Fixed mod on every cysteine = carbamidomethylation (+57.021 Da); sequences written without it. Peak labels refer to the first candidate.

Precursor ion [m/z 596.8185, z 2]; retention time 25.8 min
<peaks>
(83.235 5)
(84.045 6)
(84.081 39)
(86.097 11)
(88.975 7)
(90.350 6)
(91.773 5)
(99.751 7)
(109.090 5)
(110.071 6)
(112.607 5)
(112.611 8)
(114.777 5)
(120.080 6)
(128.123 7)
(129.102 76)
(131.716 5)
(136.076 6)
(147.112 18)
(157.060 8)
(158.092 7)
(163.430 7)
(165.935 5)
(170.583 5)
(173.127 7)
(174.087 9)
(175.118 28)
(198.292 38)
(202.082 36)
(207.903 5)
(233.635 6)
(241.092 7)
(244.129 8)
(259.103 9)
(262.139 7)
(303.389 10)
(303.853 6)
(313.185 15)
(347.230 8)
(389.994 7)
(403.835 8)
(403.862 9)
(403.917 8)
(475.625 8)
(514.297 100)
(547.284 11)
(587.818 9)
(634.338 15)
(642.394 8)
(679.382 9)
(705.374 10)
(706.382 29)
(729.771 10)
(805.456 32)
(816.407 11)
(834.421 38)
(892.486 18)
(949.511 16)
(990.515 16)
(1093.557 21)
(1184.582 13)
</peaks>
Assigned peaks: y(1)+ 175.118, y(4)+ 514.297, y(5)+ 642.394, y(6)+ 805.456, y(7)+ 892.486, y(8)+ 949.511, y(10)+ 1093.557, y(10)++ 547.284, b(3)+ 244.129, y(1)-NH3+ 158.092, y(5)-NH3++ 313.185, a(2)+ 129.102, parent-H2O++ 587.818, int GSG 202.082, Imm-E-H2O 84.045, Imm-K-NH3 84.081, Imm-L/I 86.097, Imm-Y 136.076
Matches: {"VGSGSYKPLER": 0.99}
Chemical formula: C52H85N15O17; Monoisotopic mass: 1191.6248 Da; Explained intensity: 51%

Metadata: Sample origin: Schistosoma mansoni. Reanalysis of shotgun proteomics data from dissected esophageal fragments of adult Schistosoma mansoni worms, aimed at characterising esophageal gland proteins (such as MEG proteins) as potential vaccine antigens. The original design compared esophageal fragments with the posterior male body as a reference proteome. Sample conditions: material: esophageal fragment of adult worm; time: adult, 45 days after mouse infection. Cleaved with trypsin. Which instrument? Q Exactive HF.